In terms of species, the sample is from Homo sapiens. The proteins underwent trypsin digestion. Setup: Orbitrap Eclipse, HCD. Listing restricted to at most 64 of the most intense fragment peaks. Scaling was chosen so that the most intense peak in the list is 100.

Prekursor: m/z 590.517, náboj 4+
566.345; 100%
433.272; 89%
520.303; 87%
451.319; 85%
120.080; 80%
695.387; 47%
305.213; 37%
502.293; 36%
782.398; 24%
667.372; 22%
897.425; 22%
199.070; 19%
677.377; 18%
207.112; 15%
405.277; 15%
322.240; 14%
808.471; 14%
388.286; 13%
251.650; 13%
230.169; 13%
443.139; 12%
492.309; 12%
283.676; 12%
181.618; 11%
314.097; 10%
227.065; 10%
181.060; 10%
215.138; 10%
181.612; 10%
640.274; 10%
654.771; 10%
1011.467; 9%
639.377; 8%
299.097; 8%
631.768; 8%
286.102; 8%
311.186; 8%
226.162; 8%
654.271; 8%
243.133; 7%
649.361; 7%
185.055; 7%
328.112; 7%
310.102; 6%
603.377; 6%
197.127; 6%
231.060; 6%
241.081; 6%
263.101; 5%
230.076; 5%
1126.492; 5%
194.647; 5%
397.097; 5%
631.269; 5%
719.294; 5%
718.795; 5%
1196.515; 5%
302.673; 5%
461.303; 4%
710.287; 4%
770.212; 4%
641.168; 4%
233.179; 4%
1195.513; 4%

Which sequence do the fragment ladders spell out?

The precursor ion at m/z 590.517 carries charge 4+, so its neutral mass is 2358.039 Da.

From a start of water plus a proton (19.018), the y ions read from the C-terminal end:
y1 451.319: +432.301 = K(+304.21)
y2 566.345: +115.026 = D
y3 695.387: +129.042 = E
y4 808.471: +113.084 = L/I
Remainder from the last y ion to MH+: 1550.58 = an unassigned stretch

We read the b series from the N-terminus, starting from a proton (1.007):
b1 433.272: +432.265 = Q with the terminal +304.21
b2 520.303: +87.031 = S
b3 667.372: +147.069 = F
b4 782.398: +115.026 = D
b5 897.425: +115.027 = D
b6 1011.467: +114.042 = N
b7 1126.492: +115.025 = D

b 1126.492 plus y 808.471 differs from the neutral mass plus two protons by 425.09 = an unassigned stretch

What the steps support is [TMTpro]-QSFDDND<425.09>LEDK[TMTpro]; they leave the rest open. Each L may be isoleucine.

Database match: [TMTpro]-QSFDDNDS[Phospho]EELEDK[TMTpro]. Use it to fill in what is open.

S[Phospho]EE accounts for the 425.09 gap (calc. 425.084).
The whole peptide comes to 2358.040 Da, against 2358.039 measured.

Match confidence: confident
Assignments:
120.080	imm(F)
215.138	internal EL-CO
226.162	y1^2
230.076	internal DN
231.060	internal DD
243.133	internal EL
263.101	internal FD
283.676	y2^2
305.213	tag ion
405.277	a1
433.272	b1
451.319	y1
492.309	a2
502.293	b2-H2O
520.303	b2
566.345	y2
639.377	a3
649.361	b3-H2O
667.372	b3
677.377	y3-H2O
695.387	y3
782.398	b4
808.471	y4
897.425	b5
1011.467	b6
1126.492	b7
1195.513	b8-H3PO4
1196.515	b8-H3PO4 iso1